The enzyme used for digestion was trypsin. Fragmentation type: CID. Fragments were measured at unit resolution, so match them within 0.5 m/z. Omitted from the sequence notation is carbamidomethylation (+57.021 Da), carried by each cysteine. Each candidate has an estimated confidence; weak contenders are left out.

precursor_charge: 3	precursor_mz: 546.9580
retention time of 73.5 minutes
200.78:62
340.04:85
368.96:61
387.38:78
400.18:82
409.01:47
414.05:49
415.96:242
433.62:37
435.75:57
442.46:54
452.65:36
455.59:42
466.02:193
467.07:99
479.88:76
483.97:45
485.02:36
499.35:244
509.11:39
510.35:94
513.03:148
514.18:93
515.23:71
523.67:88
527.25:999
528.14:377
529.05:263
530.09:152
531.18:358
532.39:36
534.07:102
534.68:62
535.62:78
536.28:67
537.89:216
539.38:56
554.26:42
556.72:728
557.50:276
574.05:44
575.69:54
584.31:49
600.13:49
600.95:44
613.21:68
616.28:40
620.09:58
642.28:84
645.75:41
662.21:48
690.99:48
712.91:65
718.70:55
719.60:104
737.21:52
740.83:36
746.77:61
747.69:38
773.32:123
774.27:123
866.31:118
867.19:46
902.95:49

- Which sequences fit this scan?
  MAPNIPLEMELPGVK
Chance of being right: 0.99

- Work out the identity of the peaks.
  - 400.18: y4
- 414.05: b4
- 433.62: b8²⁺
- 499.35: b9²⁺ or y9-H2O²⁺
- 527.25: b5
- 528.14: b5+i
- 556.72: y10²⁺
- 642.28: y6
- 746.77: b14²⁺
- 773.32: y7
- 866.31: b8
- 867.19: b8+i

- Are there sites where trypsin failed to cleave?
  Missed cleavages: none.

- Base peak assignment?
  The peak at m/z 527.25 is the ion b5, which here means the first 5 residues (MAPNI), charge 1+.